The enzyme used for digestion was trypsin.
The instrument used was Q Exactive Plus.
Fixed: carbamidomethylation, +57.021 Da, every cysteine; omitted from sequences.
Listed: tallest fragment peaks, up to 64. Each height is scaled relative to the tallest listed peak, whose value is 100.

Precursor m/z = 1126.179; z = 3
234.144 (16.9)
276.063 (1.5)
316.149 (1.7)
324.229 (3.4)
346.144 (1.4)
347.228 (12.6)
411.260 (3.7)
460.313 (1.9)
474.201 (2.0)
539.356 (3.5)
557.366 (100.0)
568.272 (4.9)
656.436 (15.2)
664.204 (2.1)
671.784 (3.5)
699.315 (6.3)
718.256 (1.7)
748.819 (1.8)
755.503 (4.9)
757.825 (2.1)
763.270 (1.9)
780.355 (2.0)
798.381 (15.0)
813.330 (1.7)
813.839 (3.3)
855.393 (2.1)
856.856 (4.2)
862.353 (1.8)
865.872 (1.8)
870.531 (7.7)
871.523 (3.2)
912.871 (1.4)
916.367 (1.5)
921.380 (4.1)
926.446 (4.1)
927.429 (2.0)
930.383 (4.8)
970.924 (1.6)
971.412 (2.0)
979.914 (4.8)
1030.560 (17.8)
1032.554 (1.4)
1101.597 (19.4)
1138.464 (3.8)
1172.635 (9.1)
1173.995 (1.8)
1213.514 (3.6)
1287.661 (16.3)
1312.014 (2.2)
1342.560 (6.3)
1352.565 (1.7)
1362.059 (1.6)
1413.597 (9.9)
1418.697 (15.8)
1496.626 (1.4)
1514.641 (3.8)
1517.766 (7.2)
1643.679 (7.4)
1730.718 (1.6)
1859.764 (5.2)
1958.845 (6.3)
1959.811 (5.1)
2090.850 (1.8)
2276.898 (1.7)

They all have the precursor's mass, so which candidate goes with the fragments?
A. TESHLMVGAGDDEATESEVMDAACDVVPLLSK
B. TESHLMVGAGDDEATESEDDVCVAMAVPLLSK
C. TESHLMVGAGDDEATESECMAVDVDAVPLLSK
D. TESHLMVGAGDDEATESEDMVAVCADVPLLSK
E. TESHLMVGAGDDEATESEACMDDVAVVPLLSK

A, peptide TESHLMVGAGDDEATESEVMDAACDVVPLLSK. Ion types: b and y; matched: 33 for A, 22 for B, 22 for C, 25 for D and 24 for E.

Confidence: confident, 99%
Fragment matches: 557.366 (y5); 1101.597 (y10); 1030.560 (y9); 234.144 (y2); 1287.661 (y12); 1418.697 (y13); 656.436 (y6); 798.381 (b7); 347.228 (y3); 1413.597 (b14); 1172.635 (y11); 870.531 (y8); 1643.679 (b16); 1517.766 (y14); 1342.560 (b13); 699.315 (b6); 1958.845 (b19); 1859.764 (b18); 568.272 (b5); 755.503 (y7); 979.914 (b19^2); 930.383 (b18^2); 856.856 (b17-H2O^2); 926.446 (b9); 921.380 (b18-H2O^2); 1138.464 (b22^2); 1514.641 (b15); 411.260 (PLLS internal); 1213.514 (b12); 671.784 (b13^2); 539.356 (y5-H2O); 324.229 (PLL internal); 855.393 (b8); 757.825 (b15^2); 474.201 (CDVV internal); 460.313 (y4); 1173.995 (b23^2); 865.872 (b17^2); 748.819 (b15-H2O^2); 316.149 (SEV internal); 1730.718 (b17); 970.924 (b19-H2O^2); 276.063 (CD internal); 1496.626 (b15-H2O); 346.144 (VMD internal)